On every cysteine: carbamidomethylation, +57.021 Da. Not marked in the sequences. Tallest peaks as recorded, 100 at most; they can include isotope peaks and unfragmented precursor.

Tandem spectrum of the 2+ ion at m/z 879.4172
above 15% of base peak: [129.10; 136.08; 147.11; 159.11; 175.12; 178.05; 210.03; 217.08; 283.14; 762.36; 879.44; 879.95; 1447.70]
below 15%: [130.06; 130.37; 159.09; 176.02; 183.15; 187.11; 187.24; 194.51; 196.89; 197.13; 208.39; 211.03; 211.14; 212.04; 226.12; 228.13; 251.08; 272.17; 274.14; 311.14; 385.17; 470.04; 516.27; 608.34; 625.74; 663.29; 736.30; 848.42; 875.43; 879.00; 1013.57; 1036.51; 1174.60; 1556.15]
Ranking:
#1 YFSGEGELIVNQDMR 90%
Mods: none
Calculated mass: 1756.8090 Da
Error: +6.1 ppm
Intensity explained: 21%
Order not shown by the fragments: Y1-F2, S3-E5, G6-L8, N11-M14
Annotation: imm(Y) 136.08; y1 175.12; a2 283.14; b2 311.14; y5 663.29; y6 762.36; y7 875.43; y10 1174.60; y13 1447.70

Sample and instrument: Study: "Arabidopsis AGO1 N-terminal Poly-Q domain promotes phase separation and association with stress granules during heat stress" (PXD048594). In terms of species, the sample is from Arabidopsis thaliana. Recorded for this sample: material: seedlings, GFP immunoprecipitate. The proteins underwent trypsin digestion. What were the spectra measured on? Q Exactive Plus.